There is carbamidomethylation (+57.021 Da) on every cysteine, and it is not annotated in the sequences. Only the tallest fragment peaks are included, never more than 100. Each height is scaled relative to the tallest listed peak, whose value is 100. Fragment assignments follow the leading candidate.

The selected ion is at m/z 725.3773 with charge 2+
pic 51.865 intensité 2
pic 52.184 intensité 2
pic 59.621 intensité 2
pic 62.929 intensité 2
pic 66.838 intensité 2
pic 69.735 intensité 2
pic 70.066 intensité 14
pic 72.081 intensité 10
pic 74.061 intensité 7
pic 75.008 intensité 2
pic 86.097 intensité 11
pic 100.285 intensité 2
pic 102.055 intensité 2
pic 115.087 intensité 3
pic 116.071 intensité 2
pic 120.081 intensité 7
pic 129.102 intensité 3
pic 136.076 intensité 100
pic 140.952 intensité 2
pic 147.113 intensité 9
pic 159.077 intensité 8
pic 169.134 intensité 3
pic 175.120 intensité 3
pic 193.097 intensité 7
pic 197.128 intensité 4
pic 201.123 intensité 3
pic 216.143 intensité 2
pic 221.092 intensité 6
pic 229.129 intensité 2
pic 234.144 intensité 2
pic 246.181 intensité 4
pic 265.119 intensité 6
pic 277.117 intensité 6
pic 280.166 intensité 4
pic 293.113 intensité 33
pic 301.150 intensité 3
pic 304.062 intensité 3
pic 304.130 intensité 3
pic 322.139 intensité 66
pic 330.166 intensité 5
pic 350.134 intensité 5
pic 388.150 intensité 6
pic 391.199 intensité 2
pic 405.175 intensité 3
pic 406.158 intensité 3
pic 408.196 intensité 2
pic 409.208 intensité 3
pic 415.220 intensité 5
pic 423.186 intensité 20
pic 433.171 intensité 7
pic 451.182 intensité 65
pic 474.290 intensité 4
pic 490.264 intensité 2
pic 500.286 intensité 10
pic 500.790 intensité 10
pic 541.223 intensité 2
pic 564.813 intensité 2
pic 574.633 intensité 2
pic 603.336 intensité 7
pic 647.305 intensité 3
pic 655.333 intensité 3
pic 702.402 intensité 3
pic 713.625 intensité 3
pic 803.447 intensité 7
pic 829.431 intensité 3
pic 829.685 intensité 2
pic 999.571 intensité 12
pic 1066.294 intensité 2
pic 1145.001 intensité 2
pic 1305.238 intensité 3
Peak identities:
y1 +K 147.11
y2 +V 246.18
y4 +EV 474.29
y5 +E 603.34
y6 +V 702.40
y7 +T 803.45
y9 +PV 999.57
y9++ 500.29
y10++ +E 564.81
b2 +TG 159.08
b3 +Y 322.14
b4 +E 451.18
b6 +PV 647.31
y1-H2O 129.10
b3-H2O 304.13
b4-H2O 433.17
a1 74.06
a4 423.19
int. PV-CO 169.13
int. GY-CO 193.10
int. PV 197.13
int. VT 201.12
int. GY 221.09
int. YE-CO 265.12
int. YE 293.11
int. TVE 330.17
int. GYE 350.13
int. PVTVEE 655.33
immonium P 70.07
immonium V 72.08
immonium E 102.06
immonium Y 136.08
y9++ isotope 500.79
What it could be:
* TGYEPVTVEEVVK	99%
Molecular formula: C65H104N14O23
Monoisotopic mass: 1448.7399 Da
Precursor mass error: +0.1 ppm
Source protein: S-methyl-5'-thioadenosine phosphorylase (CNAG_00165, J9VDD8)
Position in protein: 254-266
Protein's organism: Cryptococcus neoformans
Neutral mass: 1448.740 Da
Order not shown by the fragments: T1-G2, P5-V6, E10-V11

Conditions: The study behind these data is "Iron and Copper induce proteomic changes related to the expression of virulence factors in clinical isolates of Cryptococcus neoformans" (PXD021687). The sample material stems from Cryptococcus neoformans VNI. Experimental condition: strain: clinical isolate 2807 (VNI); material: cytoplasmic protein extract of yeast cells; medium: minimal medium. The proteins were cleaved with trypsin. Run on Q Exactive HF.